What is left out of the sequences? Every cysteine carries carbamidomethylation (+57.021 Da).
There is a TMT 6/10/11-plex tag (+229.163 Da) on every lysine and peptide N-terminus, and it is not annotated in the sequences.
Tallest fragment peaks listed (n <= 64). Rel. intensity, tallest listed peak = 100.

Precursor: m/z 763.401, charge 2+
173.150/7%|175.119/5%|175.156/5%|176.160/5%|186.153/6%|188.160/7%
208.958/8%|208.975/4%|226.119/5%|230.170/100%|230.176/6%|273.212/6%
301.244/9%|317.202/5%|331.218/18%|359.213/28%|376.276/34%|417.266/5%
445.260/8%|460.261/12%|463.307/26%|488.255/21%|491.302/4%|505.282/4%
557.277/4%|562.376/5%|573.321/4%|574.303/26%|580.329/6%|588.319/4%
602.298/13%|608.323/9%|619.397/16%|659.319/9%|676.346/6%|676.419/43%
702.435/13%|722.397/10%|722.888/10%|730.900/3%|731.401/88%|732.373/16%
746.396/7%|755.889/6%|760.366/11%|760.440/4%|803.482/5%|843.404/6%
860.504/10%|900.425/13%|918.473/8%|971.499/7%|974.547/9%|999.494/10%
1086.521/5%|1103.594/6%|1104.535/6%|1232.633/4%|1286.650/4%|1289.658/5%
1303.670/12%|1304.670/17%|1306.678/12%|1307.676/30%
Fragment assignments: y1 (376.276) | y2 (463.307) | y3 (562.376) | y4 (619.397) | b1 (359.213) | b2 (488.255) | b3 (602.298) | b4 (659.319) | b5 (760.366) | y5-CH4SO (702.435) | y6-CH4SO (803.482) | y7-CH4SO (860.504) | y8-CH4SO (974.547) | y9-CH4SO (1103.594) | b6-CH4SO (843.404) | b7-CH4SO (900.425) | b8-CH4SO (999.494) | b9-CH4SO (1086.521) | a1 (331.218) | a2 (460.261) | a3 (574.303) | a5 (732.373) | prec-CH4SO²⁺ (731.401) | intact tag (230.170)
Peptide call: EENGTM[Oxidation]GVSK
P(correct): 99%
Runners-up: none
Mods: oxidation on M6; Share of listed intensity explained: 61%; Bonds covered: 9 of 9; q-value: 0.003; Source protein: THO complex subunit 2 (THOC2, Q8NI27); Protein positions: 1502-1511; Species: Homo sapiens

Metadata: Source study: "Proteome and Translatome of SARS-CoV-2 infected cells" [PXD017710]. Sample organism: Homo sapiens. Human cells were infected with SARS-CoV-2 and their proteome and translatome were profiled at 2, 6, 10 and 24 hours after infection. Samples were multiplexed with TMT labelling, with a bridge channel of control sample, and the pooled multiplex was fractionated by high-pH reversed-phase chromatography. Methanol/chloroform precipitation, urea lysis, LysC/trypsin digestion, C18 SepPak desalting, TMT labelling, pooling, high-pH reversed-phase fractionation (8 fractions); Q Exactive HF. Recorded for this sample: run type: fraction series; material: cells; fraction: 2. Enzyme: trypsin. Spectra from Q Exactive HF, fragmentation method HCD.